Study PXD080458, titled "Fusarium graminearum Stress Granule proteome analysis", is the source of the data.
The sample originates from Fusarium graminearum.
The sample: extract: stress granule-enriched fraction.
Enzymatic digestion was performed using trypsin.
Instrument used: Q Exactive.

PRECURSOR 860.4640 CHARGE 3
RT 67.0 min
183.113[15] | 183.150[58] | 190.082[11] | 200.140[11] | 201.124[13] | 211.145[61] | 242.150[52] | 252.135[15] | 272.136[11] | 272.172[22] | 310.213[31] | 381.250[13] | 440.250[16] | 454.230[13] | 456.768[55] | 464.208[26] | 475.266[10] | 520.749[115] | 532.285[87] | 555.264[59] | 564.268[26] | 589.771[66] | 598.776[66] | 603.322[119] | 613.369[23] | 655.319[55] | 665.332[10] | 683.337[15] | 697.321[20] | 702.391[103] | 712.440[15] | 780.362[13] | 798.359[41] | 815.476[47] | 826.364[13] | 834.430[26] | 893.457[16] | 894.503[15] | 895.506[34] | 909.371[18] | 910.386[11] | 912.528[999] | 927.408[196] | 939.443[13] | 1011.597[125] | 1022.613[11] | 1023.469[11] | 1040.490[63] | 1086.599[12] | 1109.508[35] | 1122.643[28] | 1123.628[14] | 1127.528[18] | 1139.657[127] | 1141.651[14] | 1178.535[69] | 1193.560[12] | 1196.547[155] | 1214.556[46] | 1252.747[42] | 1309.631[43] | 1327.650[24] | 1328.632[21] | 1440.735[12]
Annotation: y4 475.27 | y5 +G 532.29 | y6 +A 603.32 | y7 +V 702.39 | y8 +L 815.48 | y9 +P 912.53 | y9 2+ 456.77 | y10 +V 1011.60 | y11 +Q 1139.66 | y12 +L 1252.75 | b4 440.25 | b6 +DQ 683.34 | b7 +D 798.36 | b8 +E 927.41 | b9 +L 1040.49 | b10 +S 1127.53 | b11 +S 1214.56 | b12 +L 1327.65 | b13 +L 1440.74 | y2-NH3 272.14 | y9-NH3 895.51 | b6-H2O 665.33 | b7-H2O 780.36 | b8-NH3 910.39 | b9-NH3 1023.47 | b10-H2O 1109.51 | b11-H2O 1196.55 | b12-H2O 1309.63 | int LS-H2O 183.11 | int PI-CO 183.15 | int LS 201.12 | int PI 211.15 | int IQ 242.15 | int VPL 310.21 | int PLVA 381.25 | int PIQD 454.23 | int PIQDQD 697.32
Suggested sequence: TPIQDQDELSSLLQVPLVAGSVNR (98%)
Calculated mass: 2578.3602 Da | Precursor error: +3.8 ppm | Explained intensity: 78% | Source protein: Eukaryotic translation initiation factor 6 (TIF6, A0A2H3HAV9) | Neutral mass: 2578.370 Da
Likely interfering peptide: DGQPVSPFHDIPLYANQEQTILNM[+15.9949]VVEIPR (4+, m/z 859.94): y2 272.17 | y5 613.37 | y6 712.44 | y9 1086.60 | b11 1193.56